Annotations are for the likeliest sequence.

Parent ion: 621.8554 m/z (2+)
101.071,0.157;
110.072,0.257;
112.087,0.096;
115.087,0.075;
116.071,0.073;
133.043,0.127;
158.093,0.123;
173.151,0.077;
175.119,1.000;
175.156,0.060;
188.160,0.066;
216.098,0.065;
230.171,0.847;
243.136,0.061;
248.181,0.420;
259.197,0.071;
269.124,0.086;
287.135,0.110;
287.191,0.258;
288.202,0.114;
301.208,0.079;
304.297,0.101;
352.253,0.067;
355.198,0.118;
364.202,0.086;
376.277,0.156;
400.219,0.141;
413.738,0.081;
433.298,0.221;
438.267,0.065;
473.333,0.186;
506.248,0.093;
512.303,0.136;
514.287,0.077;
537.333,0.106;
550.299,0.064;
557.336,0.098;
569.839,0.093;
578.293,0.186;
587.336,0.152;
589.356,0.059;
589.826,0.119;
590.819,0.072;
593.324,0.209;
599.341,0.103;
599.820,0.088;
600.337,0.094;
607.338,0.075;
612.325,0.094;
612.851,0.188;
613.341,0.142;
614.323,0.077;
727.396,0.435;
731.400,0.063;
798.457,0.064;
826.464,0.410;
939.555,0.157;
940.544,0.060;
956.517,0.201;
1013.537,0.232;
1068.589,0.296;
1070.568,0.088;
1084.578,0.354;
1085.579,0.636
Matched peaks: 175.119 y1 +R, 731.400 y6, 956.517 y8 +PQ, 287.191 b1 +[TMT6plex]-G, 512.303 b3 +PQ, 599.341 b4 +S, 727.396 b5 +Q, 826.464 b6 +V, 939.555 b7 +L, 1068.589 b8 +E, 158.093 y1-NH3, 287.135 y2-NH3, 400.219 y3-NH3, 259.197 a1, 612.851 precursor-H2O 2+, 613.341 precursor-NH3 2+, 101.071 imm(Q), 112.087 imm(R-NH3), 230.171 tag ion
Leading candidate: [TMT6plex]-GPQSQVLER [high, 99%]
Formula: C50[13C]4H92N15[15N]O17 | Bonds covered: 7 of 8 | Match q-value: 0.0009 | Source protein: Protein prune homolog 2 (rCG_47433, A6I0J1) | Protein positions: 57-65 | Protein's organism: Rattus norvegicus

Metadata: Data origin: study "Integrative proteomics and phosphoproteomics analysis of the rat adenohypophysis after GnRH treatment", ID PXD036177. Biological source: Rattus norvegicus. The protease here was trypsin. These are HCD spectra acquired on Q Exactive HF.